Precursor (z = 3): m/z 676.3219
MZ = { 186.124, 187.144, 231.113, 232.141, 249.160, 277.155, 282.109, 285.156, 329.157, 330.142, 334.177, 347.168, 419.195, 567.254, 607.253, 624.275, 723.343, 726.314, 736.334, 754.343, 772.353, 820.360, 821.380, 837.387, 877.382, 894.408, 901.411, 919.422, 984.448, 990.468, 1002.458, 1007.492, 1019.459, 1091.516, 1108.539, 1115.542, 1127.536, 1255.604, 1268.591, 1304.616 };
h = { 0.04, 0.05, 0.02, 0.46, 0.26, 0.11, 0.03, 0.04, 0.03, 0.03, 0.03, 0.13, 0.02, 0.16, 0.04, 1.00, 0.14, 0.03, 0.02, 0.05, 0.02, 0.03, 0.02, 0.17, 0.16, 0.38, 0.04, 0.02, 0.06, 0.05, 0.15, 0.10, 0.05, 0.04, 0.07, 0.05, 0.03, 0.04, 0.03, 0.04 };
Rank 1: YLGSYSTFTLGNVGGYN(+0.98)GR (confidence 99%)
Elemental formula: C91H131N23O30; Calculated mass: 2025.9432 Da; Precursor error: +0.3 ppm; Matched intensity: 91%; Bond coverage: 12 of 18; Source protein: Urea amidolyase (DUR1,2, P32528); Position in protein: 1203-1221
Fragment matches:
y2 232.141
y3 347.168
y5 567.254
y6 624.275
y7 723.343
y8 837.387
y8++ 419.195
y9 894.408
y10 1007.492
y11 1108.539
y12 1255.604
b2 277.155
b3 334.177
b7 772.353
b8 919.422
b12 1304.616
y3-H2O 329.157
y3-NH3 330.142
y6-NH3 607.253
y8-NH3 820.360
y9-NH3 877.382
y10-NH3 990.468
y11-NH3 1091.516
b7-H2O 754.343
b8-H2O 901.411
b9-H2O 1002.458
b10-H2O 1115.542
a2 249.160
internal LGN 285.156

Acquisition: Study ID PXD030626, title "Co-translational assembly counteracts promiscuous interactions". Sample organism: Saccharomyces cerevisiae. Conditions of this sample: material: affinity pull-down eluate. Proteins were cut into peptides with trypsin. Spectrometer: Orbitrap Fusion Lumos. Where isotope peaks gave a fragment's charge, it was converted to its singly charged m/z.